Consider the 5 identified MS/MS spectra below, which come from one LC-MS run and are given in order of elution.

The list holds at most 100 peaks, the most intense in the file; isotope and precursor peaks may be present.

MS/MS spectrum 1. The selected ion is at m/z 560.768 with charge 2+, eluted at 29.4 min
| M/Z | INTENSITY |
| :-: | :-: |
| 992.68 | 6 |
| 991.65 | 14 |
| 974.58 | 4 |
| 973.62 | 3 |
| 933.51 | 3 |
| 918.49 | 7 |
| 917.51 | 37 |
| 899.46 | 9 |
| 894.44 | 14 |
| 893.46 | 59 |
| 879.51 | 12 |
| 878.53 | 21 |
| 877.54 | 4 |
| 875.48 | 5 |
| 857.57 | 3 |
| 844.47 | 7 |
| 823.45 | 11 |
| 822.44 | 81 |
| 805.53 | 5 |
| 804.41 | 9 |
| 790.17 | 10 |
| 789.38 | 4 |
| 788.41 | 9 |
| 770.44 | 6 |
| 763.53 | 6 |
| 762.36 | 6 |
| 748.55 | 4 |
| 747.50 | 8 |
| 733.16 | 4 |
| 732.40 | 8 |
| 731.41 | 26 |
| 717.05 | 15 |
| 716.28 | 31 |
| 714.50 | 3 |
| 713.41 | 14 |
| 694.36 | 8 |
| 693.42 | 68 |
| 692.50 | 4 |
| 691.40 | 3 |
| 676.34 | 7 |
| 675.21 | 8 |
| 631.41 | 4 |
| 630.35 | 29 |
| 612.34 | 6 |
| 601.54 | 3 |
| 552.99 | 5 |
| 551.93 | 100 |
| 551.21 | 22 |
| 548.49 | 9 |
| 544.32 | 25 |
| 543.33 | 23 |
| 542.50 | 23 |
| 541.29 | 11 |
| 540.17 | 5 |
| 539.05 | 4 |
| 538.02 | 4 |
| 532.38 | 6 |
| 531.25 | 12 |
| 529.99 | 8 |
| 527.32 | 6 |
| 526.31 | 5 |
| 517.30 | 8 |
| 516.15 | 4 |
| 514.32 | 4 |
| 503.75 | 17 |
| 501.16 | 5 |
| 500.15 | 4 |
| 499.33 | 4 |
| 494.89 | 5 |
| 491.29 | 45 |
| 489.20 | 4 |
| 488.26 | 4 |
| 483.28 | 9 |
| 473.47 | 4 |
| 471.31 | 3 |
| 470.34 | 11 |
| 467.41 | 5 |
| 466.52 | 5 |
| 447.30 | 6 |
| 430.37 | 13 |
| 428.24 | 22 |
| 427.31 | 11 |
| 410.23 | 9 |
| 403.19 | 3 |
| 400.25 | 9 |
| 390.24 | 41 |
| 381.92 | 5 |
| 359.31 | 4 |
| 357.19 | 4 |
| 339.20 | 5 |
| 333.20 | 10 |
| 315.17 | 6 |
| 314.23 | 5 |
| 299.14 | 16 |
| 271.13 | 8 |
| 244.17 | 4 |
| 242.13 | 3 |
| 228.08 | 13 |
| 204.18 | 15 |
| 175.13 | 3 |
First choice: GGIAEMATGEGK, secure, 99%
Formula: C45H77N13O18S
Cleavages seen: 9 of 11
Fragment annotation: 551.93 is precursor-H2O++; 822.44 is y8; 693.42 is y7; 893.46 is y9; 491.29 is y5; 390.24 is y4; 917.51 is b10; 630.35 is b7; 731.41 is b8; 544.32 is y6-H2O; 428.24 is b5; 503.75 is y10++; 299.14 is b4; 204.18 is y2; 894.44 is y9 isotope; 713.41 is b8-H2O; 228.08 is b3; 541.29 is b6-H2O; 823.45 is y8 isotope; 333.20 is y3; 899.46 is b10-H2O; 400.25 is a5; 804.41 is y8-H2O; 410.23 is b5-H2O; 788.41 is b9; 694.36 is y7 isotope; 271.13 is a4; 732.40 is b8 isotope; 918.49 is b10 isotope; 315.17 is y3-H2O; 612.34 is b7-H2O; 770.44 is b9-H2O; 875.48 is y9-H2O; 805.53 is y8-H2O isotope; 974.58 is b11; 631.41 is b7 isotope; 789.38 is b9 isotope; 714.50 is b8-H2O isotope

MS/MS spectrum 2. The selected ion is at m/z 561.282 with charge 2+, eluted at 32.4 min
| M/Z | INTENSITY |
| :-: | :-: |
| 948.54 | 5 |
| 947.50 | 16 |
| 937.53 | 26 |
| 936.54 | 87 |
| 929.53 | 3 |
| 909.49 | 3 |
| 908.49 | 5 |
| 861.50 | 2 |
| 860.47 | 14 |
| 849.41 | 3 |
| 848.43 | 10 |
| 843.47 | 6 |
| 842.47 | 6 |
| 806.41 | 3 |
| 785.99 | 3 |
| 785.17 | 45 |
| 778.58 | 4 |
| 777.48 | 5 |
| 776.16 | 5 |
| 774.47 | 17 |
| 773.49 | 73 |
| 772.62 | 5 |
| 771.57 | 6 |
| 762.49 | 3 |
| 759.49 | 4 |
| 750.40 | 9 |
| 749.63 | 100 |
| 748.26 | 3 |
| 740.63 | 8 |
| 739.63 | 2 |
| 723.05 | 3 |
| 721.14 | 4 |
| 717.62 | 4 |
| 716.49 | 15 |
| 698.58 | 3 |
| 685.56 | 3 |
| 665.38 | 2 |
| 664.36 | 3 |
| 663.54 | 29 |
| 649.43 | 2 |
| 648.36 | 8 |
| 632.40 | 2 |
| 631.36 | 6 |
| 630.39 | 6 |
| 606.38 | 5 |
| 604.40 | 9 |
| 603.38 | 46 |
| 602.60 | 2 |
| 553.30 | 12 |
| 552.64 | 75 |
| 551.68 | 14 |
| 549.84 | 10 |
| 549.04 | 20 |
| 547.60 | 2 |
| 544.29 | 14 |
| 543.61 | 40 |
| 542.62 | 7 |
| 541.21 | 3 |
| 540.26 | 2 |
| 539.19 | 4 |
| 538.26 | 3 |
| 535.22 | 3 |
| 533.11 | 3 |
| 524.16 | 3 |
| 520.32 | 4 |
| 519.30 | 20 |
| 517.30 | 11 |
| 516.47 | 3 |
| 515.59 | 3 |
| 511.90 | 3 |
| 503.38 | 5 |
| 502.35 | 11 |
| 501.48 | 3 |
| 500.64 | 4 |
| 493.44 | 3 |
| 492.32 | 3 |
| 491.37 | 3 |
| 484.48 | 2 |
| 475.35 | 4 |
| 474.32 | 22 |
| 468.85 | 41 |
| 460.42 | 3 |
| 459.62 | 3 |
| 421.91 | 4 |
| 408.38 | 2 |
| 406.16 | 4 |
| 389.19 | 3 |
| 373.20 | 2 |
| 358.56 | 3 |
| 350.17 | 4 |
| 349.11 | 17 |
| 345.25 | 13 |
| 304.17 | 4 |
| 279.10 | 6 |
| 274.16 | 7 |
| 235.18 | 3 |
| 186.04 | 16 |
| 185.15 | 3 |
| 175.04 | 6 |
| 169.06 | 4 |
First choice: GQYGLEEAVR, secure, 99%
Formula: C48H76N14O17
Cleavages seen: 8 of 9
Fragment annotation: 936.54 is y8; 552.64 is precursor-H2O++; 773.49 is y7; 603.38 is y5; 468.85 is y8++; 937.53 is y8 isotope; 474.32 is y4; 519.30 is b5; 349.11 is b3; 774.47 is y7 isotope; 186.04 is b2; 947.50 is b9; 716.49 is y6; 345.25 is y3; 502.35 is b5-NH3; 848.43 is b8; 604.40 is y5 isotope; 648.36 is b6; 274.16 is y2; 630.39 is b6-H2O; 948.54 is b9 isotope; 777.48 is b7; 520.32 is b5 isotope; 406.16 is b4; 717.62 is y6 isotope; 475.35 is y4 isotope; 350.17 is b3 isotope; 169.06 is b2-NH3; 849.41 is b8 isotope; 929.53 is b9-H2O; 389.19 is b4-NH3; 649.43 is b6 isotope

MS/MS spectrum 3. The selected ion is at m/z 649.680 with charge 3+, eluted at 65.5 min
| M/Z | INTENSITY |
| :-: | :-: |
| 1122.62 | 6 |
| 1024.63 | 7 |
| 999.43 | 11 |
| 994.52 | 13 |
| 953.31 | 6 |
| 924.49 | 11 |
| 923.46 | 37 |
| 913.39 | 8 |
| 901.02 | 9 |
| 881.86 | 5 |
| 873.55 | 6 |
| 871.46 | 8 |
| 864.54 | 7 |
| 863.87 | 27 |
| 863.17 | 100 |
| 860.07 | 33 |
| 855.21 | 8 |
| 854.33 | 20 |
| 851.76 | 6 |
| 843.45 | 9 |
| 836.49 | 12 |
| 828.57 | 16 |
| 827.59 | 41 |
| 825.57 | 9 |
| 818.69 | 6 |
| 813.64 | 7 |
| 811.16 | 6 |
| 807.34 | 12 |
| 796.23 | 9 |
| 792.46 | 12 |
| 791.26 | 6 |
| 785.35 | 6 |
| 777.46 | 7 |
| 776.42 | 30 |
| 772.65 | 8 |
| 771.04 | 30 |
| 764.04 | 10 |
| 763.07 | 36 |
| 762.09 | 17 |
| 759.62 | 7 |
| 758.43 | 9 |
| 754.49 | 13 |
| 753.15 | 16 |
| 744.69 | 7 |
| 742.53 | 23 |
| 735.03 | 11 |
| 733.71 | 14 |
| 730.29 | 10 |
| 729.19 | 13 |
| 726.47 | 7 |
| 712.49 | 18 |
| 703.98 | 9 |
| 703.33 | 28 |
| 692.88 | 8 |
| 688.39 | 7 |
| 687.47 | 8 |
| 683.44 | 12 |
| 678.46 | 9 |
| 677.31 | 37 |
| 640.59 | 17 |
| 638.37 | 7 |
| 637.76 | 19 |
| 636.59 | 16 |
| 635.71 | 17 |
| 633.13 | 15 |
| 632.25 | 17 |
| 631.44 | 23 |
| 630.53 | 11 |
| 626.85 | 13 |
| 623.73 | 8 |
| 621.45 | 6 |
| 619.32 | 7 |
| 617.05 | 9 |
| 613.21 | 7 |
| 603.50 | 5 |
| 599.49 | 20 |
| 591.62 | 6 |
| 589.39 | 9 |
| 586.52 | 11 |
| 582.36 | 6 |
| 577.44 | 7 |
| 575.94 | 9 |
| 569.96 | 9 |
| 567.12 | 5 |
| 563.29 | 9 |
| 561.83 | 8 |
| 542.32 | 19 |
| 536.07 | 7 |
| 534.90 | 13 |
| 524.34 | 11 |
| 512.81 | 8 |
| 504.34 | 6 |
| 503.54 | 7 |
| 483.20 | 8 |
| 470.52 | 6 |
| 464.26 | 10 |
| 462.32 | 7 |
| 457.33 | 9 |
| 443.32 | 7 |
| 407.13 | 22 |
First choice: VETIVPSVGAAFVNVGMEK, secure, 99%
Formula: C87H143N21O27S
Cleavages seen: 14 of 18
Fragment annotation: 827.59 is b17-H2O++; 923.46 is y8; 677.31 is y6; 860.07 is y17++; 771.04 is b16++; 776.42 is y7; 703.33 is y14++; 742.53 is b15++; 407.13 is y3; 542.32 is b5; 762.09 is b16-H2O++; 753.15 is y15++; 994.52 is y9; 836.49 is b17++; 586.52 is b12++; 524.34 is b5-H2O or y10-H2O++; 464.26 is y4; 678.46 is y6 isotope; 758.43 is y7-H2O; 563.29 is y5; 901.02 is b18++; 561.83 is y11++; 692.88 is b14++; 512.81 is b11++; 777.46 is y7 isotope; 1024.63 is b11; 726.47 is b7; 443.32 is b4; 621.45 is b6-H2O; 1122.62 is y11

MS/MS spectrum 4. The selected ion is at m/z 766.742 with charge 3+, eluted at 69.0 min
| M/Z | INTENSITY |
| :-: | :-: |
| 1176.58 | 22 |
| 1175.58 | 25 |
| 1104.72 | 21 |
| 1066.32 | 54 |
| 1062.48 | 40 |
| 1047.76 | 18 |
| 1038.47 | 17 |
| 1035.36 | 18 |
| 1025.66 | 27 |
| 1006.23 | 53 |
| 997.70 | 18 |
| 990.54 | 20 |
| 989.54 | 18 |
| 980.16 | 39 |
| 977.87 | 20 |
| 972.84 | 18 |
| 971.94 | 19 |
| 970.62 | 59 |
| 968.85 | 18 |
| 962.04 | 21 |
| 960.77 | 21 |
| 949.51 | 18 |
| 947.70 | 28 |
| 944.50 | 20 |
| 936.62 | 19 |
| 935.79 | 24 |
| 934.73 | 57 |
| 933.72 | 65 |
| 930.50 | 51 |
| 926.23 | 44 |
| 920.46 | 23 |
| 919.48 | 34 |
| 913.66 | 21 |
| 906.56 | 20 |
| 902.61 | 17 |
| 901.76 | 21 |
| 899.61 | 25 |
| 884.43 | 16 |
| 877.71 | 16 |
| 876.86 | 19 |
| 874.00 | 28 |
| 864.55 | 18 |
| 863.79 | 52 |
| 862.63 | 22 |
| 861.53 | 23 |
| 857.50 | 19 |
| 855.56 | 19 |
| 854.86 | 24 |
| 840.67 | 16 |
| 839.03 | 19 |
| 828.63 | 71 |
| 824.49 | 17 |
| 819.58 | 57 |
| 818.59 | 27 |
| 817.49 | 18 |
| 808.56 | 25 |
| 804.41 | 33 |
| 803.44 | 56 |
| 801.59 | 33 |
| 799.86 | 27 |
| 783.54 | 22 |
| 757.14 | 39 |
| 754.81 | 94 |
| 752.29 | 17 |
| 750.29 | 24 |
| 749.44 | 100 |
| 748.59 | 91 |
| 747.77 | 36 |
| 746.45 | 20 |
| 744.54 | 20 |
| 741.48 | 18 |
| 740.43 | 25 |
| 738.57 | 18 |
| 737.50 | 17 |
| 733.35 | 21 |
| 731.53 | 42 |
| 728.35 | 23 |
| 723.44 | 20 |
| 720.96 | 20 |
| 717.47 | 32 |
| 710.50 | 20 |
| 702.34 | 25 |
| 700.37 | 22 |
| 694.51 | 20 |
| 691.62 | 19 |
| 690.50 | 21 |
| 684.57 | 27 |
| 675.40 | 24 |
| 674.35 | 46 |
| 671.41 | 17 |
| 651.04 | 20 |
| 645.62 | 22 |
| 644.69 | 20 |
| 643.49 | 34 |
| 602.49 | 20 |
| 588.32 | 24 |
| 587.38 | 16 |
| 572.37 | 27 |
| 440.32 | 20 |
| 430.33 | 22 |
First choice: VIIFVAGTGNPYFTTDTAAALR, secure, 99%
Formula: C106H164N26O31
Cleavages seen: 14 of 21
Fragment annotation: 749.44 is y14++; 828.63 is y16++; 970.62 is b19++; 1006.23 is b20++; 863.79 is y17++; 926.23 is b18-H2O++; 1062.48 is b21++; 643.49 is b6; 919.48 is y9; 801.59 is b8; 717.47 is y7; 572.37 is b5; 818.59 is y8; 899.61 is b17++; 920.46 is y9 isotope; 430.33 is y4; 783.54 is b8-H2O; 690.50 is b13++; 913.66 is y18++; 602.49 is y6; 720.96 is y13++

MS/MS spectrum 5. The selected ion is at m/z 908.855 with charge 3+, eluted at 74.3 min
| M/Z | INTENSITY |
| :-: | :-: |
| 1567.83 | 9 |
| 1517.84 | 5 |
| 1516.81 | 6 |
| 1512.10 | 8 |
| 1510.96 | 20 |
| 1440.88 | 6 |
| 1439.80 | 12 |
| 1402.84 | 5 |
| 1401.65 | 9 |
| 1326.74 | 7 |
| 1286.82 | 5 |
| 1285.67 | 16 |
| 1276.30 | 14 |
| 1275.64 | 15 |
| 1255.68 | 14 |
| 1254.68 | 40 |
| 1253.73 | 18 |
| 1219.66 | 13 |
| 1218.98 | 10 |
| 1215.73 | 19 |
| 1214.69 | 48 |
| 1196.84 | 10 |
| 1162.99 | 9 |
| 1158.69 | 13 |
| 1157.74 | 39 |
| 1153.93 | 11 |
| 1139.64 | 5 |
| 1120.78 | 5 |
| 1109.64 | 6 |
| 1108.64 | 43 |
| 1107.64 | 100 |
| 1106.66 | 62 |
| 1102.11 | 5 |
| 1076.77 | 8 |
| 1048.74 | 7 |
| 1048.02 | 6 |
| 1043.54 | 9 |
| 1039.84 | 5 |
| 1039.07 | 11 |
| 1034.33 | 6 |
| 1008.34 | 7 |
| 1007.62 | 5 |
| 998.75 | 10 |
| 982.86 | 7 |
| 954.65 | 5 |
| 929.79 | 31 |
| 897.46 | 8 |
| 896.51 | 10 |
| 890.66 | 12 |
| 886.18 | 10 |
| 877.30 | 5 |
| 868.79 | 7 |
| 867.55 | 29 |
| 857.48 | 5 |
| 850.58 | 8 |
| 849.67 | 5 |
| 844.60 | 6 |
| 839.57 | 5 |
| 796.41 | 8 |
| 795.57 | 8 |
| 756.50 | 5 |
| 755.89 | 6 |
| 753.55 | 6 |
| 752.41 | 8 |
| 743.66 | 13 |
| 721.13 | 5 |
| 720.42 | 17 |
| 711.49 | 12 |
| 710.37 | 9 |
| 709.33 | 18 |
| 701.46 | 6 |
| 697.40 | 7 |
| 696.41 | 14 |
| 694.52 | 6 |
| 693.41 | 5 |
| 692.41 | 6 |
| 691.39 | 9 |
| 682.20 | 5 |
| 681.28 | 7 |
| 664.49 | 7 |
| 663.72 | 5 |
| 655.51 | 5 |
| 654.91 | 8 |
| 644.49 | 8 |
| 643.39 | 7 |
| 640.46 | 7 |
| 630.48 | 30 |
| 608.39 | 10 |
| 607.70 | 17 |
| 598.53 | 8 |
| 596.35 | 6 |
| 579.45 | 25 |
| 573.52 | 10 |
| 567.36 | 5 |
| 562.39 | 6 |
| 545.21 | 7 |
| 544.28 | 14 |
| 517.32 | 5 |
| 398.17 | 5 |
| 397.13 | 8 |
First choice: LIVNSLAGVSGTTLIAGPDTTIGTALIR, secure, 99%
Formula: C120H210N32O39
Cleavages seen: 16 of 27
Fragment annotation: 1214.69 is y12; 1157.74 is y11; 929.79 is y19++; 630.48 is y6; 867.55 is b9; 579.45 is y11++; 1510.96 is b16; 1215.73 is y12 isotope; 720.42 is b15++; 1285.67 is y13; 1219.66 is b26++; 1158.69 is y11 isotope; 743.66 is y7; 711.49 is b7; 890.66 is b19++; 1439.80 is b15; 1153.93 is b25-H2O++; 998.75 is y21-H2O++; 886.18 is y18++; 573.52 is y5; 1162.99 is b25++; 1567.83 is b17; 850.58 is b9-NH3; 1512.10 is b16 isotope; 1076.77 is b23++; 654.91 is b14-H2O++; 1326.74 is b14; 640.46 is b6; 643.39 is y13++; 1440.88 is b15 isotope; 694.52 is b7-NH3; 844.60 is y8; 1286.82 is y13 isotope; 857.48 is y17++; 954.65 is b10; 839.57 is a9; 1007.62 is y21++

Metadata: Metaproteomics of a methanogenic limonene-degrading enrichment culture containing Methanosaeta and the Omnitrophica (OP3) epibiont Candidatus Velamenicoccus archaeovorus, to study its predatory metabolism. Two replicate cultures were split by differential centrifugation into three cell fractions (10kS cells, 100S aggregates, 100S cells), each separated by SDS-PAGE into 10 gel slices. Conditions of this sample: run type: fraction series; organism: Methanosaeta and Candidatus Velamenicoccus archaeovorus (enrichment culture); material: cells; medium: methanogenic medium with limonene as carbon source; extract: 10 000 S pellet (10kS cells); fraction: gel slice 02. The digesting enzyme was trypsin. The instrument was LTQ Orbitrap Velos, and the fragmentation method was CID. Fragment m/z values are accurate only to about 0.5.